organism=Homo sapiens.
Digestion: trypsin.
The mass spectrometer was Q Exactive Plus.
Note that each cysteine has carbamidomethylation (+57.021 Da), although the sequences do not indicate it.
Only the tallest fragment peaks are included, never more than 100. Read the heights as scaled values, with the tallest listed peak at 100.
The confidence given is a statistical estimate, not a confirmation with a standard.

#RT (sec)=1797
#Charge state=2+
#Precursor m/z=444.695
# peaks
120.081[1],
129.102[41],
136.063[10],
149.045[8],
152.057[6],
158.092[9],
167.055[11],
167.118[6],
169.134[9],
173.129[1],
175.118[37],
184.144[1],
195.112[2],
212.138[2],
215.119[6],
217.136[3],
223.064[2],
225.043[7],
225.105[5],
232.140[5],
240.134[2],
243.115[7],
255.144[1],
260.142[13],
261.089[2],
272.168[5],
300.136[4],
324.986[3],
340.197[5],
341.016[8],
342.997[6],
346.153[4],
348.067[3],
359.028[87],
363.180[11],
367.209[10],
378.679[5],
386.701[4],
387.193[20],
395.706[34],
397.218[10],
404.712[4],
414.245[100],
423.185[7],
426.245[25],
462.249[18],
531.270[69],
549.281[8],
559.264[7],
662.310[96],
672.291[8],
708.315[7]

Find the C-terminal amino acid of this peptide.
R, arginine.

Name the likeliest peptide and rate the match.
KMS[Phospho]VMGR (99%)

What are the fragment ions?
* 158.09 = y1-NH3
* 175.12 = y1
* 232.14 = y2
* 243.12 = b2-NH3
* 260.14 = b2
* 346.15 = y3-NH3
* 363.18 = y3
* 395.71 = parent-H3PO4++
* 462.25 = y4
* 531.27 = y5-H3PO4
* 662.31 = y6-H3PO4

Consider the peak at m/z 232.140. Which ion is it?
Ion: y2. m/z: 232.140. Corresponds to the last 2 residues (GR), charge 1+.

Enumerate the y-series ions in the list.
y1, y2, y3 and y4.

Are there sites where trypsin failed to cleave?
Missed cleavage count: 1; located after K1.